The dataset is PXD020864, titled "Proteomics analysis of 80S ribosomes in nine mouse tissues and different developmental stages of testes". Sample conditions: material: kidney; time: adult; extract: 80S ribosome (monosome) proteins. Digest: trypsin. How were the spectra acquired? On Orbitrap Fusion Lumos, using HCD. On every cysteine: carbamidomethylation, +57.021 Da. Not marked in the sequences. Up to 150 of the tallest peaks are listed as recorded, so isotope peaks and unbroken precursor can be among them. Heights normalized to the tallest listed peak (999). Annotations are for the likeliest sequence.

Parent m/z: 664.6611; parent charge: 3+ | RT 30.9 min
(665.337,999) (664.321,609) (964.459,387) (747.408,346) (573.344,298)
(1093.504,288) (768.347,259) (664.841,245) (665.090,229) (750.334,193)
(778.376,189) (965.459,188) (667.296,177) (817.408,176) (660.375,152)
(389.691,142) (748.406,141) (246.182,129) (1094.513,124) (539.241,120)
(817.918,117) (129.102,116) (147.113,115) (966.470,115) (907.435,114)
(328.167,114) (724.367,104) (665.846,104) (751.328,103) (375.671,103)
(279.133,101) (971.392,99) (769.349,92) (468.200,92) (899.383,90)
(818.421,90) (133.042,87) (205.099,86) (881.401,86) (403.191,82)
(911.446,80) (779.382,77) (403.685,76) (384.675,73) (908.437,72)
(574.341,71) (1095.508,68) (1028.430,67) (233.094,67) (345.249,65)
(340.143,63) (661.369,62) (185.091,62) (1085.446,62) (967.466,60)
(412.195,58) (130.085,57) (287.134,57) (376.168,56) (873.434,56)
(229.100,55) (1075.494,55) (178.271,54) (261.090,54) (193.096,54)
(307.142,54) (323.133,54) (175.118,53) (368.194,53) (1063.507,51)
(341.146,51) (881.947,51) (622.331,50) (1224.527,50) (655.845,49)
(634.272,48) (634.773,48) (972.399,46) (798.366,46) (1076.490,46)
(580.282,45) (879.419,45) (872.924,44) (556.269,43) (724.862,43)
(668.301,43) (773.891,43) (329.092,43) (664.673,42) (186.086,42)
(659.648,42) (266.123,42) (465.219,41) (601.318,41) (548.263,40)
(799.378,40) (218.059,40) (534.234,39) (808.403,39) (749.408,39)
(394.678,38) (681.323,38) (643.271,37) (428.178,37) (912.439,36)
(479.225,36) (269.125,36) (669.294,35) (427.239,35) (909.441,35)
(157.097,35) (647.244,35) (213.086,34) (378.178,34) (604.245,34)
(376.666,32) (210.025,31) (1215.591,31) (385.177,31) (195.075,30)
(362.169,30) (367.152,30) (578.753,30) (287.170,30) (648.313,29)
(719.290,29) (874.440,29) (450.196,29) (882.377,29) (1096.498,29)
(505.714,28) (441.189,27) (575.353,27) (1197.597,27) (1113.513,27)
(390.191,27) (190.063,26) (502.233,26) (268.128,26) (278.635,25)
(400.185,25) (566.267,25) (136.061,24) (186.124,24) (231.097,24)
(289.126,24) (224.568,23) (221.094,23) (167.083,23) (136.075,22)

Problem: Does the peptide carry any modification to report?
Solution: None to report.

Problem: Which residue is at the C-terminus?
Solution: It is lysine (K).

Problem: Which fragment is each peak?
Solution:
m/z 147.113: y1
m/z 307.142: y2
m/z 378.178: y3
m/z 479.225: y4
m/z 580.282: y5
m/z 681.323: y6
m/z 778.376: y7
m/z 389.691: y7²⁺
m/z 879.419: y8
m/z 1063.507: y10
m/z 724.367: y13²⁺
m/z 773.891: y14²⁺
m/z 817.408: y15²⁺
m/z 231.097: b2
m/z 129.102: y1-H2O
m/z 130.085: y1-NH3
m/z 808.403: y15-H2O²⁺
m/z 872.924: y16-NH3²⁺
m/z 213.086: b2-H2O
m/z 428.178: b4-H2O
m/z 798.366: b7-H2O
m/z 400.185: b7-NH3²⁺
m/z 911.446: b8-H2O
m/z 133.042: imm(C(cam))
m/z 390.191: y7²⁺ 13C
m/z 724.862: y13²⁺ 13C
m/z 779.382: y7 13C

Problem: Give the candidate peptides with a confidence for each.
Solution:
  ETQSVDRLPSTPTTTACK 0.99
Further peaks fit a co-eluting peptide: AMHQAQTMEGCSSPMVVK (3+), giving y2 246.182, b3 340.143, y3 345.249, b4 468.200, b5 539.241, y5 573.344, y6 660.375, b6 667.296, y7 747.408, b7 768.347, b8 899.383, y8 907.435, y9 964.459, b9 1028.430, b10 1085.446, y10 1093.504